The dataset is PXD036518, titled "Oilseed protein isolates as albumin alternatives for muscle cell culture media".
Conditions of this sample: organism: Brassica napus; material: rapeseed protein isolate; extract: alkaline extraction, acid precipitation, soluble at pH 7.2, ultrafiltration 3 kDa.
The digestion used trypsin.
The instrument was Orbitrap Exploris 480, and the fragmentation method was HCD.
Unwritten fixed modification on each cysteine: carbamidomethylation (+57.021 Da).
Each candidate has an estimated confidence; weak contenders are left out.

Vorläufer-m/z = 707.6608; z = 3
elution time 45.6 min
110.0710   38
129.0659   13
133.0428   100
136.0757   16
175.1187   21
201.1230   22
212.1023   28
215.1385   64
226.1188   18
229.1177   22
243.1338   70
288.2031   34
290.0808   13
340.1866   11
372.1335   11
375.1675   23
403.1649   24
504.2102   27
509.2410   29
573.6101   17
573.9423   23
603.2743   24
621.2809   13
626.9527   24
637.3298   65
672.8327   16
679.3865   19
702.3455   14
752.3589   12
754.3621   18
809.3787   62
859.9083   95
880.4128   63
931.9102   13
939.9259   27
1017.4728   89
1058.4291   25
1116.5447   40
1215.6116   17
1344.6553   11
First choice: IECPNYEVVHAGN[Deamidated]GYEIR
ID confidence: 99%
Share of listed intensity explained: 93%
Bonds covered: 13 of 17
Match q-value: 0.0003
Order taken from the database: I1-E2, P4-N5, G14-E16
Fragment annotation: 133.0428 = imm. C(cam); 859.9083 = y_15++; 1017.4728 = y_9; 243.1338 = b_2; 637.3298 = y_5; 215.1385 = a_2; 880.4128 = y_8; 809.3787 = y_7; 1116.5447 = y_10; 110.0710 = imm. H; 288.2031 = y_2; 509.2410 = y_9++; 212.1023 = internal PN; 939.9259 = y_16++; 504.2102 = internal PNYE; 603.2743 = internal PNYEV; 403.1649 = b_3; 626.9527 = y_16+++; 375.1675 = a_3; 573.9423 = y_15+++ iso1; 229.1177 = internal EV; 201.1230 = internal EV-CO; 175.1187 = y_1; 754.3621 = y_13++; 573.6101 = y_15+++; 1215.6116 = y_11; 672.8327 = y_12++; 136.0757 = imm. Y; 702.3455 = internal PNYEVV; 621.2809 = b_10++; 290.0808 = internal EC; 129.0659 = internal AG; 752.3589 = y_6; 372.1335 = internal CPN; 1344.6553 = y_12